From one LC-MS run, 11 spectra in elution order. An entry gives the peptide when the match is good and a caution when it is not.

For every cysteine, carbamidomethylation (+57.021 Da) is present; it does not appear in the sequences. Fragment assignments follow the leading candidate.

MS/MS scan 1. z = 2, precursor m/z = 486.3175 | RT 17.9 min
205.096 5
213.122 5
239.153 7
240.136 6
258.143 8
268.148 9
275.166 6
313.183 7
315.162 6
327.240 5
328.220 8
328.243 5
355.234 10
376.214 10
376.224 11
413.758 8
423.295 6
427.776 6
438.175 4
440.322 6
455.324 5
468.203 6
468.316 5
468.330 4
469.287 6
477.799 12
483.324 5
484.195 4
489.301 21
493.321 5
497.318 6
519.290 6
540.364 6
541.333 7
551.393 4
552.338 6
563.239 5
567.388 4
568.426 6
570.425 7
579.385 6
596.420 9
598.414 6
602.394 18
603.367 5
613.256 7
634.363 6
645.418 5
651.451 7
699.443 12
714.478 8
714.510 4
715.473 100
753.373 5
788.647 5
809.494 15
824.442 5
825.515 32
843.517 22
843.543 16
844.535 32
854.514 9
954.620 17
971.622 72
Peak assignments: y(2)-NH3 (258.143); y(2) (275.166); y(3) (376.224); p-NH3++ (477.799); b(4) (483.324); y(4) (489.301); b(5)-NH3 (579.385); b(5) (596.420); y(5) (602.394); b(7) (825.515); p (971.622)
Candidates:
1. LQKIITQK | moderate
Precursor neutral mass: 970.620 Da

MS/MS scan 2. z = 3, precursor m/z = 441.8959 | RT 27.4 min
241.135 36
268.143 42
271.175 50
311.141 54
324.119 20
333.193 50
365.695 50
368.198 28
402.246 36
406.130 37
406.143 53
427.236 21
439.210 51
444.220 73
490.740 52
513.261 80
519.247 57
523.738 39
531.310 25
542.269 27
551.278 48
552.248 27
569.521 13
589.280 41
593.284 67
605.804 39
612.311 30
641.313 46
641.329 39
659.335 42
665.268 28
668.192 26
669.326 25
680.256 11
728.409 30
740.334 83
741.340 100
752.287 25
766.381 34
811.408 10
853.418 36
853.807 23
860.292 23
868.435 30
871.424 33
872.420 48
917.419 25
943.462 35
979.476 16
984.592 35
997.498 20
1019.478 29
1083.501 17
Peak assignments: no assignments
Candidates: unknown
Precursor neutral mass: 1322.666 Da

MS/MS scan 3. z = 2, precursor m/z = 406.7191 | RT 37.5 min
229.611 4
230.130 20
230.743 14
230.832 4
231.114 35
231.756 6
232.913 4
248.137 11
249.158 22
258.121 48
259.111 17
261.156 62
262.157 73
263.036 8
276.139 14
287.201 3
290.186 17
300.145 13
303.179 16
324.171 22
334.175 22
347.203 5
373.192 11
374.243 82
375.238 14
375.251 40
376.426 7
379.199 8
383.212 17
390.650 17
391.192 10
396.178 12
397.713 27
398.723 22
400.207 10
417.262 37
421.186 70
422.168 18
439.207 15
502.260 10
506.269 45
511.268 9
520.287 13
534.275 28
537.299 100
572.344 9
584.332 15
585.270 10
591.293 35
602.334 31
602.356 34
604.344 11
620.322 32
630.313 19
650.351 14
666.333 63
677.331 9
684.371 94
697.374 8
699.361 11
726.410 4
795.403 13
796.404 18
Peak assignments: no assignments
Candidates: unknown
Precursor neutral mass: 811.424 Da

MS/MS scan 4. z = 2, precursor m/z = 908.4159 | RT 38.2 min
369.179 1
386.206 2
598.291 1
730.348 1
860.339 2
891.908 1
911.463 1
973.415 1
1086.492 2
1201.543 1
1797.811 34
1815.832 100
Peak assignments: no assignments
Candidates: unidentified
Precursor neutral mass: 1814.817 Da

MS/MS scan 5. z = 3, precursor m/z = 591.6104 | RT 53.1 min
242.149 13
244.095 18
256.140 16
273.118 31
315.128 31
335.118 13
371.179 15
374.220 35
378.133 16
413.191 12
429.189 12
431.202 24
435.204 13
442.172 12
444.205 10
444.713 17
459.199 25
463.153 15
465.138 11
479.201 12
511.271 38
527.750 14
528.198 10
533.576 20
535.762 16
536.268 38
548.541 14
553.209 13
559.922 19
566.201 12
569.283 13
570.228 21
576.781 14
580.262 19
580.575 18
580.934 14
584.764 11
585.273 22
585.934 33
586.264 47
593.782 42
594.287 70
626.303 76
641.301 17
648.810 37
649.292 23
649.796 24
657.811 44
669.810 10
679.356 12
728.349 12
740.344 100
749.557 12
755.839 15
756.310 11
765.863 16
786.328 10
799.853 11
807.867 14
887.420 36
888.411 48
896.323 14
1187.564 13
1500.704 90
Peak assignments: no assignments
Candidates: unidentified
Precursor neutral mass: 1771.809 Da

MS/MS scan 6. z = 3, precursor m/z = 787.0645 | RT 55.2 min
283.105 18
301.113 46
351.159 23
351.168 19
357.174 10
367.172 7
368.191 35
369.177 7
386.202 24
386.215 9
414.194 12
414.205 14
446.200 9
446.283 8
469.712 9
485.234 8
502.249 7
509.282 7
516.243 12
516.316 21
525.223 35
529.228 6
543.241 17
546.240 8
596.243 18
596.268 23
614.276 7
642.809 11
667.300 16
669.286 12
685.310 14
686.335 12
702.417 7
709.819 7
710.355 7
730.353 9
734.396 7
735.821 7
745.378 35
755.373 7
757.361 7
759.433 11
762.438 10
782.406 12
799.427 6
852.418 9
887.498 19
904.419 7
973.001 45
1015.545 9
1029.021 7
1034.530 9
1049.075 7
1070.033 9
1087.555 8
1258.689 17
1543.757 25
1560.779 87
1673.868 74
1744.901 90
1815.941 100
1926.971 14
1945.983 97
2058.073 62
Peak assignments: no assignments
Candidates: no reliable match
Precursor neutral mass: 2358.172 Da
A peptide near this m/z would explain some peaks: EGNIEAAIAACDKQQGSVANAIK (3+, m/z 786.73): b(3) (301.113); y(5) (516.316); b(5) (543.241); b(6) (614.276); y(7) (702.417); y(8) (759.433); y(9) (887.498); y(15) (1560.779); y(16) (1673.868); y(17) (1744.901); y(18) (1815.941); y(20) (2058.073)

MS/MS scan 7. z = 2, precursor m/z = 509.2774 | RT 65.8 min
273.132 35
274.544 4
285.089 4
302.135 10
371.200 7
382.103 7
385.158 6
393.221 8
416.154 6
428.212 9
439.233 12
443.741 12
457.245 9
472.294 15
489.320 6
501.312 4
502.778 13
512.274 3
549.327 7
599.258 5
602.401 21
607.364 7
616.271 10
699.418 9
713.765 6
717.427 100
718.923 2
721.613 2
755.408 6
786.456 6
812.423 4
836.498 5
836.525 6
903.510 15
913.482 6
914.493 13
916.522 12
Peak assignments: no assignments
Candidates: none found
Precursor neutral mass: 1016.540 Da

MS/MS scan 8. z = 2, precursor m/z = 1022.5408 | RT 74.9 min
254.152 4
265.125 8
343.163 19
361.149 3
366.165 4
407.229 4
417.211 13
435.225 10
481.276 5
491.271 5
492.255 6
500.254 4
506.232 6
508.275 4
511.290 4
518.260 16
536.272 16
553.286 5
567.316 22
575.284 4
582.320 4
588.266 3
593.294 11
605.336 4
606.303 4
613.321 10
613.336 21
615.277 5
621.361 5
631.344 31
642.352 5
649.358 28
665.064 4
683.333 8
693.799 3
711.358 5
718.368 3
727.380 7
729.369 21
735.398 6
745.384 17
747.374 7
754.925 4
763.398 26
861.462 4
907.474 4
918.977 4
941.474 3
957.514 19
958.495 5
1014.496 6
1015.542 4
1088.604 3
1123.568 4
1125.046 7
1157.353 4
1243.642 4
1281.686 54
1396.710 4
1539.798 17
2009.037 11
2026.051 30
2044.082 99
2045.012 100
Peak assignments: no assignments
Candidates: unidentified
Precursor neutral mass: 2043.067 Da

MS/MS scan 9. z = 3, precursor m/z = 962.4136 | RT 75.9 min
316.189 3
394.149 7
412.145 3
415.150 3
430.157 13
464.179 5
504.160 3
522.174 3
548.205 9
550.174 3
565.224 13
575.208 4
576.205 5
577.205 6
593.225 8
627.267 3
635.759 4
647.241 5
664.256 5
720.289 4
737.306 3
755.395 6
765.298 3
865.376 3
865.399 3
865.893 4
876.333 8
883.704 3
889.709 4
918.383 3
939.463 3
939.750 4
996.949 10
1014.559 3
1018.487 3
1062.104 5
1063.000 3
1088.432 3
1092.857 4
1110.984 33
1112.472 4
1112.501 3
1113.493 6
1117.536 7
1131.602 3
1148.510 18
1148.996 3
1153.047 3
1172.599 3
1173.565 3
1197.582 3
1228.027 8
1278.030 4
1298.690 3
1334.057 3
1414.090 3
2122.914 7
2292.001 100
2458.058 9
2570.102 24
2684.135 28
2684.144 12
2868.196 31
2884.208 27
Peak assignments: b(4)-H2O (412.145); b(4) (430.157); int. NDYA (464.179); a(5) (565.224); b(5)-H2O (575.208); b(5)-NH3 (576.205); b(5)-NH3 M+1 (577.205); b(5) (593.225); b(6)-NH3 (647.241); b(6) (664.256); a(7) (737.306); b(7) (765.298); b(8)-H2O (876.333); y(8) (1018.487); y(17)++ (1110.984); y(9) (1117.536); y(19)++ (1228.027); y(21)-NH3++ (1334.057); y(18) (2292.001); y(20) (2570.102); y(21) (2684.135); p (2884.208)
Candidates:
1. AENDYATEDFMMWYVAEQREEEK with an M+1 precursor | high
PTMs: none
Matched intensity: 59%
Precursor neutral mass: 2884.219 Da (M+1 peak)

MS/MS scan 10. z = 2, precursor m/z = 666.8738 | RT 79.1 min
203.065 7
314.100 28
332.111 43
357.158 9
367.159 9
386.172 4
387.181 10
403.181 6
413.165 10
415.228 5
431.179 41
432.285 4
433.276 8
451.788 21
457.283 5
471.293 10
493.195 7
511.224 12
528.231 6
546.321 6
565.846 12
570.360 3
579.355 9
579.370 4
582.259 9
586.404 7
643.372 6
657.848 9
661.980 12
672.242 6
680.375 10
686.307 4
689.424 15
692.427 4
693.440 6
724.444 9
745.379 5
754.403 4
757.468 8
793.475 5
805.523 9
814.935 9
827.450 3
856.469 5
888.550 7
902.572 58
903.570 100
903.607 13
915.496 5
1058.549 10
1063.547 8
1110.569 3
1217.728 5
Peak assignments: no assignments
Candidates: no peptide assigned
Precursor neutral mass: 1331.733 Da

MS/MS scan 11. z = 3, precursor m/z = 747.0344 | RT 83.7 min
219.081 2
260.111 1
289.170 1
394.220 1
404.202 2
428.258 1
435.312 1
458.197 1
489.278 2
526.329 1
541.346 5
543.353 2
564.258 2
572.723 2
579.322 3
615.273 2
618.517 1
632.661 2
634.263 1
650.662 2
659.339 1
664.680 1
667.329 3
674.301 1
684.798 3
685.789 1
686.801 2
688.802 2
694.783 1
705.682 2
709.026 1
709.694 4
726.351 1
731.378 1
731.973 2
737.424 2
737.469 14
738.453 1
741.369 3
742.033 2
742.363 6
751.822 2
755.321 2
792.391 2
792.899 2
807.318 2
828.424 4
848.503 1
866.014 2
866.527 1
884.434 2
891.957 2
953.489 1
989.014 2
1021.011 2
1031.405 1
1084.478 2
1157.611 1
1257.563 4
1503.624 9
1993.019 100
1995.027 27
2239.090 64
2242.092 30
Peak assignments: no assignments
Candidates: no reliable match
Precursor neutral mass: 2238.081 Da

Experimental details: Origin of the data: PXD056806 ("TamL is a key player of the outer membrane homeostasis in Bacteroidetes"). Organism(s): Flavobacterium johnsoniae. Conditions of this sample: medium: CYE medium. Digestion enzyme: trypsin. Instrument = timsTOF Pro.